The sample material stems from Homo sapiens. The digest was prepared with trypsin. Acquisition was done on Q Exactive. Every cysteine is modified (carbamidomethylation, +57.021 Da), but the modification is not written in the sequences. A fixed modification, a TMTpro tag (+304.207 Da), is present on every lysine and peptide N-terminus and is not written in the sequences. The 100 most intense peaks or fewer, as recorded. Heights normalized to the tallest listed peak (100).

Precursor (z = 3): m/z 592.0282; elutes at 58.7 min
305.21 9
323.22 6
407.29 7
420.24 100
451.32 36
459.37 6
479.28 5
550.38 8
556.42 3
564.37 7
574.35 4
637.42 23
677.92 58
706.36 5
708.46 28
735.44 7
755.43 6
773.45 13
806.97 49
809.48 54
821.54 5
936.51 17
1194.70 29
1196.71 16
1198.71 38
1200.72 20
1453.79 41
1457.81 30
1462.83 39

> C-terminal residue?
Lysine, K.

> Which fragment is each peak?
451.32 y1, 550.38 y2, 637.42 y3, 708.46 y4, 821.54 y5, 677.92 y9++, 420.24 b1, 773.45 b4-NH3, 936.51 b5-NH3, 305.21 whole tag

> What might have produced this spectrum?
DLRTYLASVK, secure, 99%